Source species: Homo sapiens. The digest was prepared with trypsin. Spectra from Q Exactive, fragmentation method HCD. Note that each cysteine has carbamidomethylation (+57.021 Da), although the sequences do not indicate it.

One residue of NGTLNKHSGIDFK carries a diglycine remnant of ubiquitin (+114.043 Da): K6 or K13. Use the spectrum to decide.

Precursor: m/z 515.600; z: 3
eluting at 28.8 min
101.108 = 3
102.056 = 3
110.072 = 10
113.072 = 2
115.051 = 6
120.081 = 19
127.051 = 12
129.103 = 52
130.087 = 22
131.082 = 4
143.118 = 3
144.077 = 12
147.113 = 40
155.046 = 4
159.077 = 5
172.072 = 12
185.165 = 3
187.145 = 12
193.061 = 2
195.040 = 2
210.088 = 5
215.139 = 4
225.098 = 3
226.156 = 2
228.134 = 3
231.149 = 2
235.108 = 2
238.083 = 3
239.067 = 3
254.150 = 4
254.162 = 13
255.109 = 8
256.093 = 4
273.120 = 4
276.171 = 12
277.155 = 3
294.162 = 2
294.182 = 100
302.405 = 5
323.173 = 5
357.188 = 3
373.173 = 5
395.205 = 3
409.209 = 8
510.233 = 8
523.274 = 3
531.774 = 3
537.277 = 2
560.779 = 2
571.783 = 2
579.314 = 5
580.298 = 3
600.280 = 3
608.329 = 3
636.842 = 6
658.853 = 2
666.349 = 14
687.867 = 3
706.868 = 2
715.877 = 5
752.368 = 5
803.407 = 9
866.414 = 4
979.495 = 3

The ions y1 at 147.113, y2 at 294.182 and y6 at 666.349 fit K6 and not K13. The modification is assigned to K6: NGTLNK(gg)HSGIDFK.

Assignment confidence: 0.99
Assignments: immonium K 101.108, immonium H 110.072, immonium F 120.081, y1-H2O 129.103, y1-NH3 130.087, GT-CO internal 131.082, a2 144.077, y1 147.113, b2-NH3 155.046, GT internal 159.077, b2 172.072, TL-CO internal 187.145, TL internal 215.139, HS internal 225.098, LN internal 228.134, b3-H2O 255.109, b3-NH3 256.093, b3 273.120, y2-H2O 276.171, y2-NH3 277.155, y2 294.182, NK(gg) internal 357.188, SGID internal 373.173, HSGI internal 395.205, y3 409.209, y8 2+ 523.274, y9-NH3 2+ 571.783, y5 579.314, y9 2+ 580.298, y10 2+ 636.842, y6 666.349, y12-H2O 2+ 706.868, y12 2+ 715.877, y7 803.407